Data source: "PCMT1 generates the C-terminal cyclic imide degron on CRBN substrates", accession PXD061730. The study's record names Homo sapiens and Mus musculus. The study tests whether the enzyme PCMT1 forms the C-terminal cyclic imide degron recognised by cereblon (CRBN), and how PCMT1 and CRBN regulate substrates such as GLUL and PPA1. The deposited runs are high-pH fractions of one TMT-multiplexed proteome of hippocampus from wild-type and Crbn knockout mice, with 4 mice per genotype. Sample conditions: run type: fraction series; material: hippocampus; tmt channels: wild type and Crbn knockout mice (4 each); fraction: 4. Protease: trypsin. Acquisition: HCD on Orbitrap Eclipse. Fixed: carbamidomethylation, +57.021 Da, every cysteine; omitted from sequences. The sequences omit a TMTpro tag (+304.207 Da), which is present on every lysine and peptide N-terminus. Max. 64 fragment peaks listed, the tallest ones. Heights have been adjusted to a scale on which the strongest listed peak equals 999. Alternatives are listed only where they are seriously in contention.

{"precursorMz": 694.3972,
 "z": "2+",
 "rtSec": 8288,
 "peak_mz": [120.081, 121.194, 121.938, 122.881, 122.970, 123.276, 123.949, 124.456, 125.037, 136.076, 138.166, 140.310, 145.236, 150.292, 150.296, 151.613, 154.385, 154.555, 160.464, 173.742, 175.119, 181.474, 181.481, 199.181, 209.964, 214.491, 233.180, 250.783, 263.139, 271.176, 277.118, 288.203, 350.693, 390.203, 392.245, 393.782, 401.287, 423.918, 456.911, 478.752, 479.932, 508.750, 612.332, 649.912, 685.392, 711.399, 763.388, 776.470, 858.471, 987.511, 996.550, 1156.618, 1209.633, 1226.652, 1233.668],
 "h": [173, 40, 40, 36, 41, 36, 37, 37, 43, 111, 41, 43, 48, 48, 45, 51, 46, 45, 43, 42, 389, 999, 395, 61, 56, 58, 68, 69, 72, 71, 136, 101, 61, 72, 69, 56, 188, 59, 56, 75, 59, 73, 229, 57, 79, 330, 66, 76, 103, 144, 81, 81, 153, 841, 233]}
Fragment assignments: imm F (120.081), imm Y (136.076), y1 (175.119), y2-NH3 (271.176), y2 (288.203), int. FEL (390.203), b1 (392.245), y3 (401.287), b3 (612.332), precursor-H2O++ (685.392), b4 (711.399), y6 (776.470), b5 (858.471), b6 (987.511), y8 (996.550)
Top hit: SGYVFELLR [99%]
Mods: only the fixed ones; Theoretical neutral mass: 1386.7832 Da; Intensity explained: 33%; Bonds covered: 7 of 8; From protein: Histidine-rich glycoprotein (Hrg, Q9ESB3); Protein positions: 44-52; Species: Mus musculus; Measured neutral mass: 1386.780 Da; Residues the ladder does not order: G2-Y3